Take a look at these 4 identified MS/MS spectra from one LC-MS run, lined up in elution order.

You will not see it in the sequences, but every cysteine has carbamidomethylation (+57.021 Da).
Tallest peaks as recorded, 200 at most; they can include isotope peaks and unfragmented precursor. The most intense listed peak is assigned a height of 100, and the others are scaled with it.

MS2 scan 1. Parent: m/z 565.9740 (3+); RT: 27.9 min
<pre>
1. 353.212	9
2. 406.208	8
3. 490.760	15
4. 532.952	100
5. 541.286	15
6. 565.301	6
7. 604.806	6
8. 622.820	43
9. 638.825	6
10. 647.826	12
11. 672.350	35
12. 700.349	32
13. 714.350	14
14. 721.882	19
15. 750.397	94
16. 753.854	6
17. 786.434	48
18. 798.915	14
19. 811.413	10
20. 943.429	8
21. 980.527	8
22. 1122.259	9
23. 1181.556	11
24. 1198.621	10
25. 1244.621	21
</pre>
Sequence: VPGVVLENREQDNVK
Reliability: highly likely
Not ruled out: none
Theoretical neutral mass: 1694.8951 Da | Mass error: +3.0 ppm | Cleavages seen: 5 of 14 | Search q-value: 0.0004 | Order taken from the database: L6-K15
Marked peaks: 1244.621 [y10] | 622.820 [y10 2+] | 672.350 [y11 2+] | 721.882 [y12 2+] | 750.397 [y13 2+] | 798.915 [y14 2+] | 532.952 [y14 3+] | 353.212 [b4] | 714.350 [y6-H2O]

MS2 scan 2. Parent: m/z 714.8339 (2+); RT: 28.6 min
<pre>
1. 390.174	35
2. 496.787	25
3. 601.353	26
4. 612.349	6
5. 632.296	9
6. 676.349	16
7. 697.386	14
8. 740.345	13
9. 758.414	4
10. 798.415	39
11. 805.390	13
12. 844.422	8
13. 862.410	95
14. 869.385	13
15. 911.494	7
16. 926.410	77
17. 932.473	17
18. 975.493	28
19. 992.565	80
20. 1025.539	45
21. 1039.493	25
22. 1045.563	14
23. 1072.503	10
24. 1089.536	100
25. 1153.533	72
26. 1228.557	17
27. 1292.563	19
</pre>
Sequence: FQNLGEM[+15.9949]M[+15.9949]TLGR
Reliability: highly likely
Not ruled out: none
Theoretical neutral mass: 1427.6537 Da | Mass error: -0.3 ppm | Cleavages seen: 5 of 11 | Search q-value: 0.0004 | Order taken from the database: F1-Q2, M7-R12
Marked peaks: 740.345 [y6] | 869.385 [y7] | 926.410 [y8] | 1039.493 [y9] | 1153.533 [y10] | 390.174 [b3] | 676.349 [y6-CH4SO] | 805.390 [y7-CH4SO] | 862.410 [y8-CH4SO] | 975.493 [y9-CH4SO] | 1089.536 [y10-CH4SO] | 632.296 [y11-H2O 2+]

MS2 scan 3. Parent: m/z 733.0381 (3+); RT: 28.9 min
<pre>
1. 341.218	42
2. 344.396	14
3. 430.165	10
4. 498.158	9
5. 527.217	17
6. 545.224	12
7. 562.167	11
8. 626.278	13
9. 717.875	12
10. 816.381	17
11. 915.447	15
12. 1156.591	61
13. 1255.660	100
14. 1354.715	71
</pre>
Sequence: AQDDVNTVVVDENSIKEPPK
Reliability: highly likely
Not ruled out: none
Theoretical neutral mass: 2196.0910 Da | Mass error: +0.7 ppm | Cleavages seen: 5 of 19 | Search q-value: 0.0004 | Order taken from the database: A1-D4, V5-V8, D11-E17, P18-K20
Marked peaks: 341.218 [y3] | 1156.591 [y10] | 1255.660 [y11] | 1354.715 [y12] | 430.165 [b4]

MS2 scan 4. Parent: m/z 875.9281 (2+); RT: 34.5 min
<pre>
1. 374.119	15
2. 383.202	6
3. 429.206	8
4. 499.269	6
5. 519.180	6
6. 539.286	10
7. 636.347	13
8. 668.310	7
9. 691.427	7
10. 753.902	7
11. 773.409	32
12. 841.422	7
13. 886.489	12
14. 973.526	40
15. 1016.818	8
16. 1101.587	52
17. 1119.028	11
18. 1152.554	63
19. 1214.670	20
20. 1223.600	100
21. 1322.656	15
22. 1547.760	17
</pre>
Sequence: EDEYLQSLHFNSLR
Reliability: almost certain
Not ruled out: none
Theoretical neutral mass: 1749.8322 Da | Mass error: +5.4 ppm | Cleavages seen: 8 of 13 | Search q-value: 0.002 | Order taken from the database: E1-D2, F10-R14
Marked peaks: 636.347 [y5] | 773.409 [y6] | 886.489 [y7] | 973.526 [y8] | 1101.587 [y9] | 1214.670 [y10] | 753.902 [y12 2+] | 374.119 [b3] | 519.180 [b4-H2O]

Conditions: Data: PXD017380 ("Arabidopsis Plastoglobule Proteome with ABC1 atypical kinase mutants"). The sample originates from Arabidopsis thaliana. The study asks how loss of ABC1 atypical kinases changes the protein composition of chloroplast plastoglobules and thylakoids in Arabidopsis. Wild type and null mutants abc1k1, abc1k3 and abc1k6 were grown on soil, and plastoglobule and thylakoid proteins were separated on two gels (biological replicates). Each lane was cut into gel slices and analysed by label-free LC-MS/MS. Proteolysis was carried out with trypsin. The peptides were measured on Q Exactive.